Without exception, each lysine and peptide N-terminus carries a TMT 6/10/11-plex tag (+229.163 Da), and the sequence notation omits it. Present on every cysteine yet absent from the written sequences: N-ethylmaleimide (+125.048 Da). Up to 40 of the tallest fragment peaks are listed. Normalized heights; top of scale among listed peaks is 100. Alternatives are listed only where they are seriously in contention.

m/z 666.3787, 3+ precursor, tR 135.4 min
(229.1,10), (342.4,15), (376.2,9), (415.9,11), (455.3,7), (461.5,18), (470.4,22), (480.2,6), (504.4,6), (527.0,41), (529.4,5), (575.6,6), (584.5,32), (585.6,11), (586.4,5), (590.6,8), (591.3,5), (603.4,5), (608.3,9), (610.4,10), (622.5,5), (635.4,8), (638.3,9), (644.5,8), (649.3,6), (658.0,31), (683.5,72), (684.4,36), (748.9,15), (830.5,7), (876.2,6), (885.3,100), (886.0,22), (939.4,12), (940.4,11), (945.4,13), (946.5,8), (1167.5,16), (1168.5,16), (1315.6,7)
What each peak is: 885.3 (b11++), 683.5 (y4+), 527.0 (b7++), 684.4 (y4+ isotope), 584.5 (b8++), 658.0 (b9++), 470.4 (b6++), 461.5 (b6-H2O++), 1167.5 (b8+), 342.4 (y4++), 945.4 (y6+), 939.4 (b6+), 415.9 (y5++), 229.1 (y2+), 638.3 (y9-NH3++ or y9-H2O++), 946.5 (y6+ isotope), 830.5 (y5+), 603.4 (y8++), 591.3 (b3+)
Matches:
* DFVNSFIDFPKPL (confidence 0.99)
Modified residues: only the fixed ones
Theoretical neutral mass: 1996.1075 Da
Precursor mass error: +3.4 ppm
Matched intensity: 71%
Bond coverage: 7 of 12
Species: Mus musculus
Observed mass: 1996.114 Da
Termini: one end was not made by the enzyme

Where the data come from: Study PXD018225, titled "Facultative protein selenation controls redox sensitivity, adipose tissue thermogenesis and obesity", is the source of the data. The sample derives from Mus musculus. The sample was digested using trypsin. The mass spectrometer used was LTQ Orbitrap Velos, with CID as the fragmentation method. Fragment masses are of low resolution, good to about 0.5 m/z.